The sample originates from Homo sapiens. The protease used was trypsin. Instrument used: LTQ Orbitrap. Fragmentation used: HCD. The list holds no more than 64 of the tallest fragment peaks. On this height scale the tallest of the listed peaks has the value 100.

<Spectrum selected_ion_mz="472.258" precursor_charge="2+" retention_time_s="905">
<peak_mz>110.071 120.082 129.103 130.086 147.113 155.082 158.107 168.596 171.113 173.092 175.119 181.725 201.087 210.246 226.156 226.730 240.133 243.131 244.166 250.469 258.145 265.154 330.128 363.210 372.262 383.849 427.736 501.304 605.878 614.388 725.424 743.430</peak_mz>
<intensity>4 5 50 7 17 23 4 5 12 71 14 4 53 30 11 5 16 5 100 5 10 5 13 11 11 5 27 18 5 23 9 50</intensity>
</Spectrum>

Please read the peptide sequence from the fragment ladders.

For the precursor at m/z 472.258 in charge state 2+, the neutral mass is 942.501 Da.

Start at 19.018 (water plus a proton) and follow the y series from the C-terminus:
y1 147.113: +128.095 = K
y2 244.166: +97.053 = P
y3 372.262: +128.096 = K
y4 501.304: +129.042 = E
y5 614.388: +113.084 = L/I
y6 743.430: +129.042 = E
MH+ - last y ion: 200.08 = perhaps A + E (order unknown)

b series, N-terminal residue first, counted from a proton (1.007):
b2 201.087: +200.080 = perhaps A + E (order unknown)
b3 330.128: +129.041 = E

What the steps support is [gap 200.080]ELEKPK; they leave the rest open. Leu and Ile weigh the same, so both are written L.

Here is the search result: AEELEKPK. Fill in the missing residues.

AE accounts for the 200.080 gap (calc. 200.080).
Calculated mass 942.502 Da; observed 942.501 Da.

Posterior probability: 99%
Peak identities: 244.166 is y2, 173.092 is a2, 201.087 is b2, 743.430 is y6, 129.103 is y1-H2O, 427.736 is y7-H2O 2+, 614.388 is y5, 501.304 is y4, 147.113 is y1, 240.133 is EK-H2O internal, 330.128 is b3, 226.156 is y2-H2O, 363.210 is y6-H2O 2+, 372.262 is y3, 258.145 is EK internal, 725.424 is y6-H2O, 130.086 is y1-NH3